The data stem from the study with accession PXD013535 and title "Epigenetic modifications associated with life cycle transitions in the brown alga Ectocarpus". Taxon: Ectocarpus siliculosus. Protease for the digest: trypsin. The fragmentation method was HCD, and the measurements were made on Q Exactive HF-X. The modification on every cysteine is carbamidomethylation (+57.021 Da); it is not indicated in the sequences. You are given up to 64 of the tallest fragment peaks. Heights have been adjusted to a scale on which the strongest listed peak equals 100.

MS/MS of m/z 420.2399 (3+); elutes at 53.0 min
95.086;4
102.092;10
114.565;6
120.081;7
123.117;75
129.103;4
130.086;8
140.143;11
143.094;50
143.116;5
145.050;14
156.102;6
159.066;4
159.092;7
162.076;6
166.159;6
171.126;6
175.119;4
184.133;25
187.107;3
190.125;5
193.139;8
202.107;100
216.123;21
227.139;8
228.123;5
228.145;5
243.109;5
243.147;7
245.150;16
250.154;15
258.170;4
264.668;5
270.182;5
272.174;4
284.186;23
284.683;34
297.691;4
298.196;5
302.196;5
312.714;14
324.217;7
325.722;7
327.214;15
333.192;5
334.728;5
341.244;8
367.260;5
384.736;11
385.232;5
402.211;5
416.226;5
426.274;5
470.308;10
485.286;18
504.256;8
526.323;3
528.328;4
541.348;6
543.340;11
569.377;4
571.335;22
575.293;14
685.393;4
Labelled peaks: 120.081 -> imm(F); 129.103 -> y1-H2O; 130.086 -> y1-NH3; 159.092 -> imm(W); 228.145 -> b2; 327.214 -> b3; 333.192 -> y2; 504.256 -> y4; 543.340 -> a5; 571.335 -> b5; 575.293 -> y5
Top candidate: ARVPFIAGNWK, 0.90
Monoisotopic mass: 1257.6982 Da | Explained intensity: 14% | Protein match: Triosephosphate isomerase (TPI, D7FSR6) | Location: 47-57 | Organism: Ectocarpus siliculosus | Peptide ends: one end was not made by the enzyme